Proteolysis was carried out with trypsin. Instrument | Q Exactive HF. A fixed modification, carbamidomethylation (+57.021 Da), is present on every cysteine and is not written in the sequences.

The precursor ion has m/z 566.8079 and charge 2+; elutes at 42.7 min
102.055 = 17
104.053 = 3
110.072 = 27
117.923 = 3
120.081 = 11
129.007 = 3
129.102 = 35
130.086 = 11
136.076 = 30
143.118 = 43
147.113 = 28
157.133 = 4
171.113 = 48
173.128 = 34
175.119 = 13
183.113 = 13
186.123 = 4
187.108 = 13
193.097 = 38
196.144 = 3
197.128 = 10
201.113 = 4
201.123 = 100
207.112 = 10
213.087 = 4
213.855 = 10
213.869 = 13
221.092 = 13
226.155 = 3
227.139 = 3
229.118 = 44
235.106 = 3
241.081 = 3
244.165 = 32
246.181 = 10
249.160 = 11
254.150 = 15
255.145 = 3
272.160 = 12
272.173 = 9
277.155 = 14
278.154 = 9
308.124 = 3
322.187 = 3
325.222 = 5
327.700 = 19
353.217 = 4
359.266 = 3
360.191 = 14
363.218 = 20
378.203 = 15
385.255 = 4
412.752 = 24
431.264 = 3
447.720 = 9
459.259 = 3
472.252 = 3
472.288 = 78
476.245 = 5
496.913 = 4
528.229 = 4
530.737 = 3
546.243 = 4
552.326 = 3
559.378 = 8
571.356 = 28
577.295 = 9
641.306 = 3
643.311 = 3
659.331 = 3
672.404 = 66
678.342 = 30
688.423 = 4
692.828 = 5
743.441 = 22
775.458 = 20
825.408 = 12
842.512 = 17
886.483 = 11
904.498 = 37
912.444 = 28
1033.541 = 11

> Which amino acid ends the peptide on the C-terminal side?
K = lysine.

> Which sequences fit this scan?
VEESESLIVK
Assignment confidence: near certain

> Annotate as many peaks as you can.
imm. E 102.06
y(1)-H2O 129.10
y(1)-NH3 130.09
y(1) 147.11
a(2) 201.12
b(2) 229.12
y(2) 246.18
y(3) 359.27
y(5) 559.38
y(6) 688.42
y(7) 775.46
y(8)-H2O 886.48
y(8) 904.50
y(9) 1033.54

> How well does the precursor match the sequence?
Using the theoretical m/z of 566.8084, one obtains an error of -0.9 ppm.